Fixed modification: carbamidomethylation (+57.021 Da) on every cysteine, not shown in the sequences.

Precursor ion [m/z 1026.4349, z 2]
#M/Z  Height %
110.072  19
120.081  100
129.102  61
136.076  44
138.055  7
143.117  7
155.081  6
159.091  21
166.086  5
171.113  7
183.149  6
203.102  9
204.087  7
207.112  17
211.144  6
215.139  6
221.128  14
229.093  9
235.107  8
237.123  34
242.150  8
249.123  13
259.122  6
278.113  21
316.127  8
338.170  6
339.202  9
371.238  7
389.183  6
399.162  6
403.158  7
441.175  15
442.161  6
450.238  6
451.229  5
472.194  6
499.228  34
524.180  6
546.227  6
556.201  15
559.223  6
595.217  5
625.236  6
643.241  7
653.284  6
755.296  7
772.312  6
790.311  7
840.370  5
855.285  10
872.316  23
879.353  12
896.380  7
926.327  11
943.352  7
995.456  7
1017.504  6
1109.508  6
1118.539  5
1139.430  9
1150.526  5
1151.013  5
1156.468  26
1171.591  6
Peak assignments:
237.123 y2 +FA
338.170 y3 +T
653.284 y6 +NNS
896.380 y8 +GW
995.456 y9 +V
1109.508 y10 +N
278.113 b2 +NY
441.175 b3 +Y
556.201 b4 +D
872.316 b7 +MNA
943.352 b8 +A
1156.468 b10 +NV
879.353 y8-NH3
855.285 b7-NH3
926.327 b8-NH3
1139.430 b10-NH3
221.128 internal-TF-CO
229.093 internal-NN
249.123 internal-TF
442.161 internal-YYD
472.194 internal-GWNN
524.180 internal-YDMN
120.081 imm F
136.076 imm Y
159.091 imm W
Candidate sequences: {"NYYDMNAANVGWNNSTFA": 0.99}
Modifications: none | Molecular formula: C90H122N24O30S | Calculated mass: 2050.8479 Da | Error: +3.6 ppm | Share of listed intensity explained: 55% | Organism: Homo sapiens | Neutral mass: 2050.855 Da | Order taken from the database: N1-Y2, M5-A7, G11-W12, N13-S15, F17-A18

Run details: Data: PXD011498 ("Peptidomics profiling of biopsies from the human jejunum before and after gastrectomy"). Organism of origin: Homo sapiens. Sample conditions: material: jejunum biopsy tissue; extract: peptides, guanidine HCl homogenate, acetonitrile precipitation, HLB solid phase extraction, reduced and alkylated. The peptides were measured without protease digestion. Measured on Q Exactive.